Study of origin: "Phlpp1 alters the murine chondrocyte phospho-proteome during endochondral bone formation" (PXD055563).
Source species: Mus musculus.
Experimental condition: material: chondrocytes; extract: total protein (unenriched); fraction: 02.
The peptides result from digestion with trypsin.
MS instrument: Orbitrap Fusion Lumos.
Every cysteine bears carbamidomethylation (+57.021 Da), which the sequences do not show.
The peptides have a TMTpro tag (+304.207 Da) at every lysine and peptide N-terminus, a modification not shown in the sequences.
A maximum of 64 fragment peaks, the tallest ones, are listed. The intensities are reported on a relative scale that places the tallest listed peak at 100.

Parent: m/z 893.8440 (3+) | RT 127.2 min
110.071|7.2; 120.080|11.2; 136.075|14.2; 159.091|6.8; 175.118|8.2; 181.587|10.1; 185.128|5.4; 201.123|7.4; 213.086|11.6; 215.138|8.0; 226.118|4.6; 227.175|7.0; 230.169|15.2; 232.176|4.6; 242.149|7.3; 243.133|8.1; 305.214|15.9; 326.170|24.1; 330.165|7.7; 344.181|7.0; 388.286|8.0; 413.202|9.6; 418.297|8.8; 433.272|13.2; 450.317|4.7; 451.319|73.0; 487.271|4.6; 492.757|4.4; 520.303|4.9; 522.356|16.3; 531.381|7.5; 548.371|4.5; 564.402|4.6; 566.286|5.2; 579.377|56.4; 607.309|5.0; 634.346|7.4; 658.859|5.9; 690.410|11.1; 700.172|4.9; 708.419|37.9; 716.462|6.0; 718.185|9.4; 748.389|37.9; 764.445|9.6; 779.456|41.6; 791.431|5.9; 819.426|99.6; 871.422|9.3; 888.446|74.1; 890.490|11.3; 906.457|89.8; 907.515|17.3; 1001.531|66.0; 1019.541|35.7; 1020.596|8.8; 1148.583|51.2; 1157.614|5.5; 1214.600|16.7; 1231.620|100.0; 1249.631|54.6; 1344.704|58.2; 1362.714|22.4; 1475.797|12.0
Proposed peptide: QSNNASLETLLALLQAEGAK
Reliability: confident
Not ruled out: nothing close
Modified residues: only the fixed ones
Elemental formula: C104[13C]14H201N27[15N]4O38
Monoisotopic mass: 2678.5100 Da
Error: +0.1 ppm
Intensity explained: 83%
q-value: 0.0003
Precursor neutral mass: 2678.510 Da
Order taken from the database: A12-L13
Peak annotations:
mz,ion
451.319,y1
522.356,y2
579.377,y3
708.419,y4
779.456,y5
907.515,y6
1020.596,y7
433.272,b1
520.303,b2
634.346,b3
748.389,b4
819.426,b5
906.457,b6
1019.541,b7
1148.583,b8
1249.631,b9
1362.714,b10
1475.797,b11
690.410,y4-H2O
890.490,y6-NH3
888.446,b6-H2O
1001.531,b7-H2O
1231.620,b9-H2O
1344.704,b10-H2O
791.431,a5
185.128,internal-LA
201.123,internal-SL
215.138,internal-TL
227.175,internal-LL
242.149,internal-LQ
243.133,internal-LE
326.170,internal-LET-H2O
330.165,internal-SLE
344.181,internal-LET
305.214,tag ion